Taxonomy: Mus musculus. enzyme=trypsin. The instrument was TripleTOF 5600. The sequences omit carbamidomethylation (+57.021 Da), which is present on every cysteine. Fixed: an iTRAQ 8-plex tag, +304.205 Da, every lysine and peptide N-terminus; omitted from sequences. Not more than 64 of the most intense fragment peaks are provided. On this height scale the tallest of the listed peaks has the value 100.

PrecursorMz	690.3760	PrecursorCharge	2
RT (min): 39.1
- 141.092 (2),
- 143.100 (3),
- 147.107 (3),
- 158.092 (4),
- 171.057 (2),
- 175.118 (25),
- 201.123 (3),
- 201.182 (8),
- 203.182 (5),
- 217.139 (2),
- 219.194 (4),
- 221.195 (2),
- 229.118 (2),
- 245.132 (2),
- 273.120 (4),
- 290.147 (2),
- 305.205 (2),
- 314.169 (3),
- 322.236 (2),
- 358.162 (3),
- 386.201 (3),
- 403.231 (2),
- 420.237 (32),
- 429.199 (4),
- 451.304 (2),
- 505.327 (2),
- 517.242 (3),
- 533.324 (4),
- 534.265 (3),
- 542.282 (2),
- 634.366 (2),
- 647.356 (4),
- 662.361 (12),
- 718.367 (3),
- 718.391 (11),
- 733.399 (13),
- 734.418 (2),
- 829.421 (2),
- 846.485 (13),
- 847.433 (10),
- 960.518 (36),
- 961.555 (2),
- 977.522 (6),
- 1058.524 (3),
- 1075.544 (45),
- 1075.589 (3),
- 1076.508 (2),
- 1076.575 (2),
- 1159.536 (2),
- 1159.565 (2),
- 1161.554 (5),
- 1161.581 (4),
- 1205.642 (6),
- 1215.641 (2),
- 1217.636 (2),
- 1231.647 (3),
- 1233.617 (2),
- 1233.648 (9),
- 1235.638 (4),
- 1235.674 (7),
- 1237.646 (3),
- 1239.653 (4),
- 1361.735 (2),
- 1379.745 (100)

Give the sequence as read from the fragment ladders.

Neutral mass 1378.737 Da (precursor m/z 690.3760, 2+).

y series from the C-terminal end, starting value H2O + H+ (19.018):
y1 175.118: +156.100 = R
y2 290.147: +115.029 = D
y3 403.231: +113.084 = L/I
y4 534.265: +131.034 = M
y5 647.356: +113.091 = L/I
y6 718.391: +71.035 = A
y7 847.433: +129.042 = E
y8 960.518: +113.085 = L/I
Spacing between the final y ion and MH+: 419.23 = D with the terminal +304.21

b series | from N-terminus | start H+ (1.007):
b1 420.237: +419.230 = D with the terminal +304.21
b2 533.324: +113.087 = L/I
b3 662.361: +129.037 = E
b4 733.399: +71.038 = A
b5 846.485: +113.086 = L/I
b6 977.522: +131.037 = M
b8 1205.642: +228.120 = a gap consistent with D + L/I, or E + V
Final b -> MH+ less water: 156.09 = R

Sequence matched: DLEALMLDR (theoretical mass 1378.743 Da). Telling L from I takes more than these masses.

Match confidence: 0.99
Fragment annotation: {"y1": 175.118, "y2": 290.147, "y3": 403.231, "y4": 534.265, "y5": 647.356, "y6": 718.391, "y7": 847.433, "y8": 960.518, "b1": 420.237, "b2": 533.324, "b3": 662.361, "b4": 733.399, "b5": 846.485, "b6": 977.522, "b8": 1205.642, "y1-NH3": 158.092, "y2-NH3": 273.120, "y3-NH3": 386.201, "y4-NH3": 517.242, "y7-H2O": 829.421, "a2": 505.327, "a3": 634.366, "prec": 1379.745, "internal LD-CO": 201.123, "internal LD": 229.118, "internal LM": 245.132, "internal LEA": 314.169}